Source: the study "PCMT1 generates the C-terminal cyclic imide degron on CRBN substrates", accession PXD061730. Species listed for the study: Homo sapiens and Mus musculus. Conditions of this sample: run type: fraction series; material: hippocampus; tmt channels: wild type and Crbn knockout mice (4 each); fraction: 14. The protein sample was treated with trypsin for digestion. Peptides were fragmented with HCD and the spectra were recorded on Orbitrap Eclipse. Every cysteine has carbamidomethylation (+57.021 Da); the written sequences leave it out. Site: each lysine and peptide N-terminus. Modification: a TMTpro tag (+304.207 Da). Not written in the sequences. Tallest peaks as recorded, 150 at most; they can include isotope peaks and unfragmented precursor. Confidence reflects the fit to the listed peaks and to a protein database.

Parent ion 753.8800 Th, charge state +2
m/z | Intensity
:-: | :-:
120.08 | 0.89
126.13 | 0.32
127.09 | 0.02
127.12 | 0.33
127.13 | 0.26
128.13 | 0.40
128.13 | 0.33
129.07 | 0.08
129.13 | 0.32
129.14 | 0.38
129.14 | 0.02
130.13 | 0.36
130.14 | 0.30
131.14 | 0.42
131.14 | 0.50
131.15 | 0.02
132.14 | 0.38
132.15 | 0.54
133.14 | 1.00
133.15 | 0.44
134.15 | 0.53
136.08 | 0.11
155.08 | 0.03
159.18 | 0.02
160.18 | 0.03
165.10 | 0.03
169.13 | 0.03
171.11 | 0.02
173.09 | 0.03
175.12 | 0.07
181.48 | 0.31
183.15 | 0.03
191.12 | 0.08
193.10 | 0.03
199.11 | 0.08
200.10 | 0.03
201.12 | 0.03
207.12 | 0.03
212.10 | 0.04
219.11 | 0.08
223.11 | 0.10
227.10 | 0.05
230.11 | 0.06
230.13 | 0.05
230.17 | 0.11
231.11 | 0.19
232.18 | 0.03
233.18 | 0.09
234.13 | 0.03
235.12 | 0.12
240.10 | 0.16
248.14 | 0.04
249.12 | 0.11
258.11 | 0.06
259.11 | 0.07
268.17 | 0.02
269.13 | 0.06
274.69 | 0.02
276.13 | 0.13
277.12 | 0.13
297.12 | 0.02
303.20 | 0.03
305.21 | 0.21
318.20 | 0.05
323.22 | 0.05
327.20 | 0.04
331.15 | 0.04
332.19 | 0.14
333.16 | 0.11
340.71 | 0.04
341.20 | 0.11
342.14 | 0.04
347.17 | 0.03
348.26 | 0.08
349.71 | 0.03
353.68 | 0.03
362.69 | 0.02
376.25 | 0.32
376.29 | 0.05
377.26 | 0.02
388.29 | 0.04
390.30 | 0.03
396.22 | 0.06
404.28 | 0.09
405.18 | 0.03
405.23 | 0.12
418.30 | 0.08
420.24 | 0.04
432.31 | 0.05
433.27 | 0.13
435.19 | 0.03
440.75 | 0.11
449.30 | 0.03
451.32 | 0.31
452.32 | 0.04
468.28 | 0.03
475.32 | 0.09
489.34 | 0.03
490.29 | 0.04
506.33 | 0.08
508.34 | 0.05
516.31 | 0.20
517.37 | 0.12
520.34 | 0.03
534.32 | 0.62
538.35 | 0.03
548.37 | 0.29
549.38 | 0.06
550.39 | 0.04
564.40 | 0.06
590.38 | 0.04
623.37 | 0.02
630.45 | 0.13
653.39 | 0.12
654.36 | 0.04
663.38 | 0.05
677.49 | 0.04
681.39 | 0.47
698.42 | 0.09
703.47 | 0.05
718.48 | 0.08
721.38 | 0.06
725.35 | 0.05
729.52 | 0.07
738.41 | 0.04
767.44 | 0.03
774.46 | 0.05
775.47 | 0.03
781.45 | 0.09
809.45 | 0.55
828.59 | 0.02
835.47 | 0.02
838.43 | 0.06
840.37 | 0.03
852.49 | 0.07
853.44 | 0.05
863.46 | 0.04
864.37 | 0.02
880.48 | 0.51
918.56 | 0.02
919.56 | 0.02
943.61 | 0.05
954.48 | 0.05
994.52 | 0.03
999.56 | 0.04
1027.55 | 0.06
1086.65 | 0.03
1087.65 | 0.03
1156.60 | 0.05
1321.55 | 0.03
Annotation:
- y2 +FG, 223.11
- b1 +A, 376.25
- b2 +G, 433.27
- b3 +T, 534.32
- b4 +F, 681.39
- b5 +Q, 809.45
- b6 +A, 880.48
- b7 +F, 1027.55
- b8 +E, 1156.60
- y3-H2O, 333.16
- b3-H2O, 516.31
- b4-H2O, 663.38
- b6-NH3, 863.46
- a1, 348.26
- a3, 506.33
- a4, 653.39
- a5, 781.45
- a6, 852.49
- a7, 999.56
- FQA internal, 347.17
- FEQ internal, 405.18
- imm F, 120.08
- whole tag, 305.21
- reporter ion, 126.13
- reporter ion, 127.12
- reporter ion, 127.13
- reporter ion, 128.13
- reporter ion, 128.13
- reporter ion, 129.13
- reporter ion, 129.14
- reporter ion, 129.14
- reporter ion, 130.13
- reporter ion, 130.14
- reporter ion, 131.14
- reporter ion, 131.14
- reporter ion, 131.15
- reporter ion, 132.14
- reporter ion, 132.15
- reporter ion, 133.14
- reporter ion, 133.15
- reporter ion, 134.15
- b1 isotope, 377.26
Possible peptides:
* AGTFQAFEQFG	near certain
Chemical formula: C64[13C]7H100N14[15N]2O20
Error: -1.4 ppm
Intensity explained: 64%
Bonds covered: 9 of 10
Measured neutral mass: 1505.745 Da
Specificity: one end was not made by the enzyme
Order not fixed by the main ion series: F10-G11